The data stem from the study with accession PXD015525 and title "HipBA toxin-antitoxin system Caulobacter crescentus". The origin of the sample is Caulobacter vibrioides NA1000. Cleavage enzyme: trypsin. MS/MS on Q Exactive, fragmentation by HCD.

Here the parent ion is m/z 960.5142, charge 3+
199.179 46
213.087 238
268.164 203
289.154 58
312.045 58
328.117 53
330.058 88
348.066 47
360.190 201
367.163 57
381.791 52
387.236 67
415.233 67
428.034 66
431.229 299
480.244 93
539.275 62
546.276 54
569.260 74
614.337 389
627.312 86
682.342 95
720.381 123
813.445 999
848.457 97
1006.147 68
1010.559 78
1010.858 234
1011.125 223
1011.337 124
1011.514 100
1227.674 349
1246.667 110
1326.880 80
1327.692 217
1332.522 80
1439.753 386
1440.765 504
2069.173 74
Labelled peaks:
199.18	a2
213.09	int PD
268.16	int GIP
367.16	int PDPG
415.23	int PGLF
480.24	int PDPGL
614.34	y11²⁺
627.31	int PDPGLF
682.34	b6
720.38	y13²⁺
813.45	y7
1227.67	y11
1327.69	b13
1439.75	y13
1440.77	b14
Match: LLDQPDILSFAGGIPDPGLFPAQEIQK
Confidence: 60%
Precursor neutral mass: 2878.521 Da